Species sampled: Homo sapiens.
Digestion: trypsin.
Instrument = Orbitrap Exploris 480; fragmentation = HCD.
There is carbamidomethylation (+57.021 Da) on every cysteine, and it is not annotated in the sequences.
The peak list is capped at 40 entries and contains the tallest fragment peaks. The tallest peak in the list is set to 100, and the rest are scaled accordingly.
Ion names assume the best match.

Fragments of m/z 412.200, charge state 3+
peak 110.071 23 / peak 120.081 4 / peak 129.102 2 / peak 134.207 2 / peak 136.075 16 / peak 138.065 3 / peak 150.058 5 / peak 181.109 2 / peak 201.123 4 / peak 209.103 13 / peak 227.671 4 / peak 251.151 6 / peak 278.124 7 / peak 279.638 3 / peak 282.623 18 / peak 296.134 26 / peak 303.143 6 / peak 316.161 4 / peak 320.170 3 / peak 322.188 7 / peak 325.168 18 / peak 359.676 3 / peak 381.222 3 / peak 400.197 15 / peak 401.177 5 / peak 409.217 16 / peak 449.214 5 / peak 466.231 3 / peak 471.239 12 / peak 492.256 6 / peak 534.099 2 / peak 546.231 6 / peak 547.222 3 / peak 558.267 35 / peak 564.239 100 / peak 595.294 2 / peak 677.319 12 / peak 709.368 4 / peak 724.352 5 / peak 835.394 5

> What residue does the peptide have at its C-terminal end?
M, that is, methionine.

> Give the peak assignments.
ion	m/z
y1	150.058
y3	400.197
y4	471.239
y5	558.267
y5²⁺	279.638
b2	320.170
b3	449.214
b4	564.239
b4²⁺	282.623
b5	677.319
b7	835.394
b2-NH3	303.143
b4-H2O	546.231
b4-NH3	547.222
internal-AH-CO	181.109
internal-LS	201.123
internal-AH	209.103
internal-HL	251.151
internal-SAH-H2O	278.124
internal-SAH	296.134
internal-AHL	322.188
internal-RED	401.177
internal-LSAH	409.217
immonium H	110.071
immonium Y	136.075

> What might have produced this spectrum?
1) YREDLSAHLM, probability 0.99

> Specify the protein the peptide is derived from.
Proteasome subunit beta type-9 (PSMB9, P28065), residues 110 to 119.